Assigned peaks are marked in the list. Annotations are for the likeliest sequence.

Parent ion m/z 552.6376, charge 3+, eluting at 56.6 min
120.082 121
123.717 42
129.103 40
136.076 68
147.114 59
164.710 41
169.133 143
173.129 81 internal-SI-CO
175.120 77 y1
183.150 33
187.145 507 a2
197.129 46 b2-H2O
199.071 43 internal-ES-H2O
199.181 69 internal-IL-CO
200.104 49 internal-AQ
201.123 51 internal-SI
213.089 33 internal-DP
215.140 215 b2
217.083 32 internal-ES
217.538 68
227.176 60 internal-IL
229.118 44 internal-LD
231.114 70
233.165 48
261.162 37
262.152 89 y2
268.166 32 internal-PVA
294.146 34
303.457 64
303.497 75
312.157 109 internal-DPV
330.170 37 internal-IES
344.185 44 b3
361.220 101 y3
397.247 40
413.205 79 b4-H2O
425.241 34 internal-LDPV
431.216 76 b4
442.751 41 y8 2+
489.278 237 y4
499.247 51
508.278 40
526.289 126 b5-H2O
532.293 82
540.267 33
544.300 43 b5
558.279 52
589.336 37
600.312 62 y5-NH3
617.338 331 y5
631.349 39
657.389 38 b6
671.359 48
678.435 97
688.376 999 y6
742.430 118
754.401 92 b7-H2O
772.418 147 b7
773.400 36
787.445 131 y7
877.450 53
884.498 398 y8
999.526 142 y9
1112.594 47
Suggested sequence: TIESILDPVAQQVSR
How sure: 99%
Molecular formula: C71H122N20O25
Precursor error: +1.2 ppm
Matched intensity: 73%
Cleavages seen: 13 of 14
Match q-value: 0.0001
Protein match: Vinculin (Vinc, O46037)
Protein's organism: Drosophila melanogaster
Stretches of unproven order: T1-I2

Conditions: Origin (species): Drosophila melanogaster. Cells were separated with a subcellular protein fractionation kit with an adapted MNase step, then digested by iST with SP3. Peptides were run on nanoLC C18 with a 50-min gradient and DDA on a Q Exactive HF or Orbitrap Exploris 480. Experimental condition: material: cultured cells; medium: Schneider's Drosophila medium; time: 48 h. Digestion protease: trypsin. The peptide ions were fragmented by HCD; the mass spectrometer was Q Exactive HF.